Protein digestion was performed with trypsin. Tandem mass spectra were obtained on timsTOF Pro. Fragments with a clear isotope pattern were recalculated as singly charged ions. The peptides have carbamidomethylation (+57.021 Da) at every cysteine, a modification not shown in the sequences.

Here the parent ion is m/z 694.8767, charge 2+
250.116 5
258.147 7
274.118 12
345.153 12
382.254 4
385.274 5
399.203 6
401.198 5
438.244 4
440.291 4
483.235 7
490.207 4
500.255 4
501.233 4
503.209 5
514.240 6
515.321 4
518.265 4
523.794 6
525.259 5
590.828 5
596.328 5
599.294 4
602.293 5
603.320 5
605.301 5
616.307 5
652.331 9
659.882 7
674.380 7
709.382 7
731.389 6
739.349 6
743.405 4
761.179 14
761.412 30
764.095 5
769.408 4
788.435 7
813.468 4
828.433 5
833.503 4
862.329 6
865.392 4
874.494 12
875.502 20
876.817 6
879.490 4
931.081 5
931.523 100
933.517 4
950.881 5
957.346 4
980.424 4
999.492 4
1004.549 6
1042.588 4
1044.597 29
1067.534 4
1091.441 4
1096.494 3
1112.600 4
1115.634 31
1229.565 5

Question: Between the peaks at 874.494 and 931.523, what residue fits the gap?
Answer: The distance between the peaks is 57.029, which fits the residue mass of glycine (G), 57.021.

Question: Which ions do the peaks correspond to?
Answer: 674.380 is y6, 761.412 is y7, 874.494 is y8, 931.523 is y9, 1044.597 is y10, 1115.634 is y11, 274.118 is b2, 345.153 is b3, 743.405 is y7-H2O, 401.198 is internal TDLA

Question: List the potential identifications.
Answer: SWAIGLSVTDLAR
How sure: confident, 99%

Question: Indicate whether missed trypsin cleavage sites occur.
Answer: Missed sites: 0.

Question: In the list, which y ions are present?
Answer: y6, y7, y8, y9, y10 and y11.

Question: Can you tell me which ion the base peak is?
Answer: Identity of m/z 931.523: y9 - the last 9 residues (GLSVTDLAR), charge 1+.

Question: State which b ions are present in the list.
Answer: b2 and b3.